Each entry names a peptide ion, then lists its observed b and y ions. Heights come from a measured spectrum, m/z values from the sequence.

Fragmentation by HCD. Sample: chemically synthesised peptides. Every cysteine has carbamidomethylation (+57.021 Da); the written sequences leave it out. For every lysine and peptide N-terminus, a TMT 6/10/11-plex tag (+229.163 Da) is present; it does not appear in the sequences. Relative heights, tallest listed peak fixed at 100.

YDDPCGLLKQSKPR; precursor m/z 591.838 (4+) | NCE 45
* 1201.778 -> 2 [y6];
* 1163.560 -> 1 [b8];
* 1050.476 -> 4 [b7];
* 937.392 -> 10 [b6];
* 880.371 -> 3 [b5];
* 871.529 -> 7 [y11++];
* 844.520 -> 7 [y5];
* 823.003 -> 7 [y10++];
* 742.987 -> 8 [y9++];
* 720.340 -> 3 [b4];
* 716.462 -> 5 [y4];
* 714.477 -> 2 [y8++];
* 657.935 -> 5 [y7++];
* 629.430 -> 2 [y3];
* 623.287 -> 100 [b3];
* 601.393 -> 3 [y6++];
* 581.355 -> 11 [y11+++];
* 549.004 -> 1 [y10+++];
* 508.260 -> 36 [b2];
* 495.661 -> 2 [y9+++];
* 393.234 -> 10 [b1];
* 358.734 -> 1 [y4++];
* 272.172 -> 13 [y2];
* 175.119 -> 11 [y1]

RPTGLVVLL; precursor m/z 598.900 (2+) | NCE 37
* 1065.698 -> 2 [b8];
* 952.614 -> 21 [b7];
* 853.546 -> 28 [b6];
* 754.477 -> 11 [b5];
* 641.393 -> 1 [b4];
* 533.353 -> 31 [b8++];
* 476.811 -> 100 [b7++];
* 427.276 -> 82 [b6++];
* 386.271 -> 5 [b1];
* 377.742 -> 19 [b5++];
* 344.254 -> 3 [y3];
* 321.200 -> 3 [b4++];
* 245.186 -> 20 [y2];
* 132.102 -> 4 [y1]

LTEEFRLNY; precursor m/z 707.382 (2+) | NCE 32
* 1071.510 -> 50 [y8];
* 970.463 -> 11 [y7];
* 849.456 -> 16 [b5];
* 841.420 -> 18 [y6];
* 712.378 -> 71 [y5];
* 702.387 -> 100 [b4];
* 616.845 -> 44 [b8++];
* 573.345 -> 30 [b3];
* 565.309 -> 3 [y4];
* 559.824 -> 8 [b7++];
* 503.282 -> 50 [b6++];
* 444.302 -> 12 [b2];
* 409.208 -> 2 [y3];
* 343.254 -> 36 [b1];
* 296.124 -> 9 [y2];
* 182.081 -> 4 [y1]

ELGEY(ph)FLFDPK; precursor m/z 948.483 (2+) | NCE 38
* 1424.670 -> 7 [y9];
* 1423.638 -> 11 [b9];
* 1308.611 -> 2 [b8];
* 1161.543 -> 4 [b7];
* 1048.459 -> 5 [b6];
* 901.391 -> 5 [b5];
* 848.508 -> 1 [y5];
* 735.424 -> 2 [y4];
* 658.361 -> 8 [b4];
* 588.355 -> 3 [y3];
* 529.318 -> 5 [b3];
* 473.328 -> 100 [y2];
* 472.297 -> 9 [b2];
* 376.276 -> 11 [y1];
* 359.213 -> 18 [b1]

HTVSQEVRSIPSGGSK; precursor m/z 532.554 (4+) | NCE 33
* 832.950 -> 10 [b14++];
* 804.439 -> 12 [b13++];
* 780.931 -> 51 [y13++];
* 775.928 -> 20 [b12++];
* 761.435 -> 12 [y6];
* 737.415 -> 12 [y12++];
* 683.886 -> 100 [b10++];
* 673.385 -> 13 [y11++];
* 664.383 -> 42 [y5];
* 627.344 -> 34 [b9++];
* 608.864 -> 11 [y10++];
* 583.828 -> 7 [b8++];
* 577.351 -> 41 [y4];
* 567.345 -> 16 [b3];
* 559.330 -> 6 [y9++];
* 520.329 -> 22 [y3];
* 517.621 -> 4 [b12+++];
* 468.277 -> 26 [b2];
* 463.308 -> 31 [y2];
* 456.243 -> 13 [b6++];
* 418.565 -> 17 [b9+++];
* 391.722 -> 3 [b5++];
* 381.221 -> 30 [y6++];
* 376.276 -> 51 [y1];
* 367.229 -> 12 [b1];
* 327.692 -> 10 [b4++];
* 284.176 -> 9 [b3++];
* 260.668 -> 2 [y3++];
* 234.642 -> 10 [b2++];
* 232.158 -> 19 [y2++];
* 184.118 -> 3 [b1++]

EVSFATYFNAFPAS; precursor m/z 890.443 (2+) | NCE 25
* 1506.747 -> 24 [b11];
* 1359.678 -> 16 [b10];
* 1288.641 -> 4 [b9];
* 1174.598 -> 7 [b8];
* 1027.530 -> 16 [b7];
* 864.466 -> 14 [b6];
* 763.419 -> 8 [b5];
* 692.382 -> 3 [b4];
* 545.313 -> 2 [b3];
* 458.281 -> 2 [b2];
* 421.208 -> 16 [y4];
* 274.140 -> 100 [y3];
* 177.087 -> 2 [y2]

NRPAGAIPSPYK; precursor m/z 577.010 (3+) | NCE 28
* 1093.632 -> 6 [b9];
* 909.547 -> 49 [b7];
* 820.477 -> 60 [y5];
* 796.463 -> 13 [b6];
* 725.426 -> 3 [b5];
* 723.424 -> 27 [y4];
* 677.377 -> 2 [b11++];
* 636.392 -> 96 [y3];
* 547.319 -> 55 [b9++];
* 539.339 -> 27 [y2];
* 503.803 -> 17 [b8++];
* 500.314 -> 5 [b2];
* 467.284 -> 3 [y6++];
* 455.277 -> 100 [b7++];
* 410.742 -> 64 [y5++];
* 398.735 -> 35 [b6++];
* 376.276 -> 30 [y1];
* 363.216 -> 6 [b5++];
* 362.216 -> 15 [y4++];
* 344.213 -> 2 [b1];
* 318.700 -> 100 [y3++];
* 250.661 -> 4 [b2++]